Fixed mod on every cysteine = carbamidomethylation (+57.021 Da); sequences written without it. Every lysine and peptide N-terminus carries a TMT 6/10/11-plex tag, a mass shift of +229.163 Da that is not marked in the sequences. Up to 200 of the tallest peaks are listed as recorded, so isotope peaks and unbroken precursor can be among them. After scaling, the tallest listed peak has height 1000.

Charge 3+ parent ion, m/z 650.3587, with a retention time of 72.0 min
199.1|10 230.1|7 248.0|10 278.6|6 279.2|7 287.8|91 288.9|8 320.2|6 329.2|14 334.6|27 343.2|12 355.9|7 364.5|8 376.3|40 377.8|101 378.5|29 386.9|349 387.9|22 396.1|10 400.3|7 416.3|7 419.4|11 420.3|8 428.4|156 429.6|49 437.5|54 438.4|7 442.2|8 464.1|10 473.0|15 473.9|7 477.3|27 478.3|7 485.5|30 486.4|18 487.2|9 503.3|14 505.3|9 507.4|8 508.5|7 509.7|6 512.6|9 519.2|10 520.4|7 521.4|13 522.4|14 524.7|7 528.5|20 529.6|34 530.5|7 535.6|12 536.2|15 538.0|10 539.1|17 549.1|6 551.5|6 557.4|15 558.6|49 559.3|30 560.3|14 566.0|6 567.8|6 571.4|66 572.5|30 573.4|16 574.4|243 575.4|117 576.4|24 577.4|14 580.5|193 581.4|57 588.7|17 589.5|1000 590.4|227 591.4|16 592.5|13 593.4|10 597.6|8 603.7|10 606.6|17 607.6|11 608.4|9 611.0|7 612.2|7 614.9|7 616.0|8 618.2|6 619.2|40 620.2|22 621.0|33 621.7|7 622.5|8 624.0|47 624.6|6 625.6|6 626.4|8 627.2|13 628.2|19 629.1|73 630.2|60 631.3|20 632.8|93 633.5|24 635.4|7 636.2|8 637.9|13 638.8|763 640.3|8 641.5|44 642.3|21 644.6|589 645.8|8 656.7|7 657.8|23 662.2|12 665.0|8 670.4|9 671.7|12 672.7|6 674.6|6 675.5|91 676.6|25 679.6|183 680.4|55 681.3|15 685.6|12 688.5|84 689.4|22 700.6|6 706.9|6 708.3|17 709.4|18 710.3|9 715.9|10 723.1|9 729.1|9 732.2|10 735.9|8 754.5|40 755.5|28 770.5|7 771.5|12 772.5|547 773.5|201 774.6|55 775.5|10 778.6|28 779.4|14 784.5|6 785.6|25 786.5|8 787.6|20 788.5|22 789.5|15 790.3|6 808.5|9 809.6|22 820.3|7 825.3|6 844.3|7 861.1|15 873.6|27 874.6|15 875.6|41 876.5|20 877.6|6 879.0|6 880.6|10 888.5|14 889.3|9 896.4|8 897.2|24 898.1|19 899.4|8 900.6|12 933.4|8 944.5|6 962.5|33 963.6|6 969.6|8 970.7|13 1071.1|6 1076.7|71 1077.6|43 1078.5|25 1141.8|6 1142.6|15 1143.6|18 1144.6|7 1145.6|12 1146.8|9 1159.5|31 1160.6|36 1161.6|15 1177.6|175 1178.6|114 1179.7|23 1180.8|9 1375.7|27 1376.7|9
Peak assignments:
376.3 → y1
477.3 → y2
574.4 → y3
287.8 → y3^2
675.5 → y4
772.5 → y5
386.9 → y5^2
873.6 → y6
437.5 → y6^2
788.5 → b6
875.6 → b7
962.5 → b8
1076.7 → b9
1177.6 → b10
589.5 → b10^2
1375.7 → b12
688.5 → b12^2
754.5 → y5-18
1160.6 → b10-17
580.5 → b10-18^2
679.6 → b12-18^2
644.6 → parent-18^3
478.3 → y2+i
575.4 → y3+i
676.6 → y4+i
773.5 → y5+i
874.6 → y6+i
876.5 → b7+i
963.6 → b8+i
1077.6 → b9+i
1178.6 → b10+i
1376.7 → b12+i
Leading candidate: SVSSPTSSNTPTPTK
Confidence: very high
Other possibilities: none in contention
Formula: C77[13C]8H143N19[15N]2O30; Calculated mass: 1948.0519 Da; Error: +1.2 ppm; Matched intensity: 54%; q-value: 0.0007; Organism: Homo sapiens; Neutral mass: 1948.054 Da; Stretches of unproven order: S1-T6

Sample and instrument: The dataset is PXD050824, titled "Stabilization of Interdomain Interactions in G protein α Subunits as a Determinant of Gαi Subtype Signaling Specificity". The biological material was derived from Homo sapiens. The digesting enzyme was trypsin. Spectra from Orbitrap Fusion, fragmentation method CID. Fragment tolerance: 0.5 m/z.